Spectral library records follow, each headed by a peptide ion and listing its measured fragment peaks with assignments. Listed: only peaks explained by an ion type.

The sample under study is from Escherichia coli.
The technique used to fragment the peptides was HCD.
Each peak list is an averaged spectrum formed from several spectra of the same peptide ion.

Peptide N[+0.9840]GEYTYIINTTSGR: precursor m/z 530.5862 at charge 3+
136.076 100 immonium Y
175.119 32 y1
302.098 17 b3
319.173 17 y3
420.220 28 y4
521.268 29 y5
548.199 15 b5-H2O
617.300 18 y6-H2O
618.285 18 y6-NH3
635.311 64 y6
711.259 20 b6-H2O
729.272 10 b6
748.397 24 y7
Estimated confidence: 0.99

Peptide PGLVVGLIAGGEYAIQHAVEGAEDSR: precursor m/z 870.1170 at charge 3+
110.071 17 immonium H
136.076 18 immonium Y
155.082 70 b2
175.119 18 y1
240.171 15 a3
244.093 6 int. GGE
256.166 8 int. VVG
262.151 58 y2
268.166 100 b3
284.197 9 int. GLI
315.130 8 int. AGGE
339.239 41 a4
367.234 46 b4
377.179 6 y3
438.310 6 a5
466.303 9 b5
523.325 8 b6
608.415 7 a7
634.277 22 y6
636.409 8 b7
763.321 18 y7
862.390 22 y8
933.427 33 y9
1070.486 33 y10
1181.524 9 y11-NH3
1198.544 23 y11
1311.634 12 y12
1382.672 10 y13
1545.743 7 y14
1788.825 9 y17
1859.862 8 y18
Estimated confidence: 0.99